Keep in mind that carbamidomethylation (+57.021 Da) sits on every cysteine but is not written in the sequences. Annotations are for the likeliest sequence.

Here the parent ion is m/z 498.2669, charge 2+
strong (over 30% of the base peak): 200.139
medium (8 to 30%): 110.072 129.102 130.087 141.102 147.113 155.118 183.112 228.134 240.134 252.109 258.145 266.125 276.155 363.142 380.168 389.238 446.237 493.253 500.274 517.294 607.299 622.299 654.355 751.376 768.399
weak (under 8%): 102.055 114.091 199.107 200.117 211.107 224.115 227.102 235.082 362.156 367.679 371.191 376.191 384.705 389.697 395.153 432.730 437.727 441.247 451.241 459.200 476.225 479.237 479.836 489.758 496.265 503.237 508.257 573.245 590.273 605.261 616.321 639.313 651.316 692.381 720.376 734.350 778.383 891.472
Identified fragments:
* 147.113 = y1 +K
* 276.155 = y2 +E
* 389.238 = y3 +L
* 517.294 = y4 +Q
* 654.355 = y5 +H
* 768.399 = y6 +N
* 384.705 = y6 2+
* 441.247 = y7 2+ +I
* 228.134 = b2 +NI
* 479.237 = b4 +NH
* 607.299 = b5 +Q
* 720.376 = b6 +L
* 129.102 = y1-H2O
* 130.087 = y1-NH3
* 258.145 = y2-H2O
* 500.274 = y4-NH3
* 751.376 = y6-NH3
* 376.191 = y6-NH3 2+
* 432.730 = y7-NH3 2+
* 211.107 = b2-NH3
* 590.273 = b5-NH3
* 200.139 = a2
* 451.241 = a4
* 692.381 = a6
* 489.758 = precursor-NH3 2+
* 224.115 = int NH-CO
* 252.109 = int NH
* 266.125 = int HQ
* 371.191 = int QLE
* 380.168 = int NHQ
* 493.253 = int INHQ
* 102.055 = immonium E
* 110.072 = immonium H
Match: NINHQLEK 0.99
Calculated mass: 994.5196 Da | Precursor mass error: -0.3 ppm | Bond coverage: 7 of 7 | Neutral mass: 994.519 Da | Residues whose order the peaks leave open: none

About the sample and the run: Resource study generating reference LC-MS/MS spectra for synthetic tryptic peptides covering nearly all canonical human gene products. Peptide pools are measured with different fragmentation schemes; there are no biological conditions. Experimental condition: run type: standard. Precursors were fragmented using HCD. No biological sample was used; the peptides were synthesised.